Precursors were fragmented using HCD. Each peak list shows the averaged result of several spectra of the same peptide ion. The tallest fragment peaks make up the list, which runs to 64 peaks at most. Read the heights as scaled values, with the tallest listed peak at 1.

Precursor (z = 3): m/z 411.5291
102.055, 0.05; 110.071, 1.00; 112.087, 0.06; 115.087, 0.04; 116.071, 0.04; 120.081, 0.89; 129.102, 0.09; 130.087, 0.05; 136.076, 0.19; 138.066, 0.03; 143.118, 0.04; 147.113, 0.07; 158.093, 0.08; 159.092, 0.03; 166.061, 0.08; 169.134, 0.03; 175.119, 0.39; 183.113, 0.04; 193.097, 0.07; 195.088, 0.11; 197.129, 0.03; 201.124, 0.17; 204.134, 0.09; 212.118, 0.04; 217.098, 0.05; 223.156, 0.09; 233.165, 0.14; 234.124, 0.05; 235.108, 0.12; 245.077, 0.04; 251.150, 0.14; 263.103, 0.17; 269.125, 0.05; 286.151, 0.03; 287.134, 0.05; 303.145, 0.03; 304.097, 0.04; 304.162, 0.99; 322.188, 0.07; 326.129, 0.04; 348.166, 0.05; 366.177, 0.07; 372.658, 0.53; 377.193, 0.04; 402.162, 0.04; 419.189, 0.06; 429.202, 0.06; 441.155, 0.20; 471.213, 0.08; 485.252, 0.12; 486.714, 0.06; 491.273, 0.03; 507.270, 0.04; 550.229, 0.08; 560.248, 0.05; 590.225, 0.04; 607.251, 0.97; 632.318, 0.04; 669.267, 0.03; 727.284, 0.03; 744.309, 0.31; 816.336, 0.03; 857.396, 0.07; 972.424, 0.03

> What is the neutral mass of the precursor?
Evaluating 3 × (m/z − 1.00728) gives 1231.565 Da.

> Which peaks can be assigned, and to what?
m/z 102.055: immonium E
m/z 110.071: immonium H
m/z 112.087: immonium R-NH3
m/z 120.081: immonium F
m/z 158.093: y1-NH3
m/z 175.119: y1
m/z 195.088: internal HG
m/z 223.156: internal LH-CO
m/z 233.165: a2
m/z 235.108: internal FD-CO
m/z 245.077: internal DE
m/z 251.150: internal LH
m/z 263.103: internal FD
m/z 286.151: y2-H2O
m/z 287.134: y2-NH3
m/z 304.097: internal GMD
m/z 304.162: y2
m/z 326.129: internal HGM
m/z 366.177: internal DLH
m/z 372.658: y6++
m/z 402.162: y3-NH3
m/z 419.189: y3
m/z 429.202: y7++
m/z 441.155: internal HGMD
m/z 486.714: y8++
m/z 550.229: y4
m/z 560.248: y9++
m/z 590.225: y5-NH3
m/z 607.251: y5
m/z 727.284: y6-NH3
m/z 744.309: y6
m/z 857.396: y7
m/z 972.424: y8

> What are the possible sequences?
LFDLHGMDER, near certain, 99%

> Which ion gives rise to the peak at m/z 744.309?
What appears at m/z 744.309 is y6, namely the last 6 residues (HGMDER), charge 1+.

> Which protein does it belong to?
NADH-quinone oxidoreductase subunit C/D (nuoC, P33599), residues 70 to 79.

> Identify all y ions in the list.
y1, y2, y3, y4, y5, y6, y7, y8 and y9.